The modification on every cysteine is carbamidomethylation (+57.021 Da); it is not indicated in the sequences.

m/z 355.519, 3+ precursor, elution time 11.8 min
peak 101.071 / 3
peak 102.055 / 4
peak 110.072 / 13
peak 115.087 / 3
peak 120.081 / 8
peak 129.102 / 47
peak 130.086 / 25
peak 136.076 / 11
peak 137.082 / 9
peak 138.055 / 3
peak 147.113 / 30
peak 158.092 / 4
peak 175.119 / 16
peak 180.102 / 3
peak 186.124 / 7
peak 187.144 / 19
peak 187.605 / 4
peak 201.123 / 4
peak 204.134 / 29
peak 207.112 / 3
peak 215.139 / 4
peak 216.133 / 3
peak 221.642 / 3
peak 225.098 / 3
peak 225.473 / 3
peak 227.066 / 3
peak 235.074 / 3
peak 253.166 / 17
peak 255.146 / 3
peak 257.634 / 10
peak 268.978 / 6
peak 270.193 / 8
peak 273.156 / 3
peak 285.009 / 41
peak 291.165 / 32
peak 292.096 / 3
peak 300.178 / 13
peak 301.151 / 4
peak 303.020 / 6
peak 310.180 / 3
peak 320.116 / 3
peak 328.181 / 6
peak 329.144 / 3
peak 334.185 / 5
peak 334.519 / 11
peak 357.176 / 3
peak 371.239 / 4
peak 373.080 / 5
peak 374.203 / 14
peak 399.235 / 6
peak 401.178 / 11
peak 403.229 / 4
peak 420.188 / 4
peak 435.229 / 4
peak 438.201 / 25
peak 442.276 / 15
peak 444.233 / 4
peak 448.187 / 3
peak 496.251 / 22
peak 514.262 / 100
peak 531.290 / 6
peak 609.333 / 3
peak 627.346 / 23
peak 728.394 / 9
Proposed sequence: LREDIM(+15.99)SGK - 0.99
Formula: C43H77N13O16S; Calculated mass: 1063.5332 Da; Share of listed intensity explained: 63%; Cleavages seen: 7 of 8; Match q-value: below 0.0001; Measured neutral mass: 1063.535 Da; Order not shown by the fragments: L1-R2
Explained peaks:
peak 101.071 / 3 none
peak 102.055 / 4 imm(E)
peak 110.072 / 13 none
peak 115.087 / 3 none
peak 120.081 / 8 none
peak 129.102 / 47 y1-H2O
peak 130.086 / 25 y1-NH3
peak 136.076 / 11 none
peak 137.082 / 9 y3-H2O^2
peak 138.055 / 3 none
peak 147.113 / 30 y1
peak 158.092 / 4 none
peak 175.119 / 16 none
peak 180.102 / 3 none
peak 186.124 / 7 y2-H2O
peak 187.144 / 19 none
peak 187.605 / 4 none
peak 201.123 / 4 none
peak 204.134 / 29 y2
peak 207.112 / 3 none
peak 215.139 / 4 none
peak 216.133 / 3 none
peak 221.642 / 3 none
peak 225.098 / 3 none
peak 225.473 / 3 none
peak 227.066 / 3 none
peak 235.074 / 3 int M(+15.99)S
peak 253.166 / 17 b2-NH3
peak 255.146 / 3 none
peak 257.634 / 10 b4^2
peak 268.978 / 6 none
peak 270.193 / 8 b2
peak 273.156 / 3 y3-H2O
peak 285.009 / 41 none
peak 291.165 / 32 y3
peak 292.096 / 3 int M(+15.99)SG
peak 300.178 / 13 none
peak 301.151 / 4 none
peak 303.020 / 6 none
peak 310.180 / 3 none
peak 320.116 / 3 none
peak 328.181 / 6 none
peak 329.144 / 3 none
peak 334.185 / 5 parent-CH4SO^3
peak 334.519 / 11 none
peak 357.176 / 3 none
peak 371.239 / 4 a3
peak 373.080 / 5 none
peak 374.203 / 14 y4-CH4SO
peak 399.235 / 6 b3
peak 401.178 / 11 int RED
peak 403.229 / 4 none
peak 420.188 / 4 y4-H2O
peak 435.229 / 4 none
peak 438.201 / 25 y4
peak 442.276 / 15 none
peak 444.233 / 4 none
peak 448.187 / 3 none
peak 496.251 / 22 b4-H2O
peak 514.262 / 100 b4
peak 531.290 / 6 none
peak 609.333 / 3 b5-H2O
peak 627.346 / 23 b5
peak 728.394 / 9 none

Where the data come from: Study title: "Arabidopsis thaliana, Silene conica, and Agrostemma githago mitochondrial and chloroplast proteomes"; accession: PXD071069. The study asks how loss of mitochondrial tRNA and ribosomal protein genes has reshaped the mitochondrial translation machinery, by comparing proteomes of purified mitochondria, purified chloroplasts and total leaf tissue across flowering plants with different mitochondrial gene content. Two biological replicates were taken per species and sample type. This subset holds the Arabidopsis thaliana purified chloroplast replicates. Sample conditions: organism: Arabidopsis thaliana; strain: Col-0; material: purified chloroplasts from rosette leaves; time: about 9 weeks after sowing; medium: potting mix, short day (10 h light); extract: PreOmics iST lysis, S-trap tryptic digest. Peptides were produced with trypsin as the protease. The instrument in this experiment was Q Exactive HF; ions were fragmented by HCD.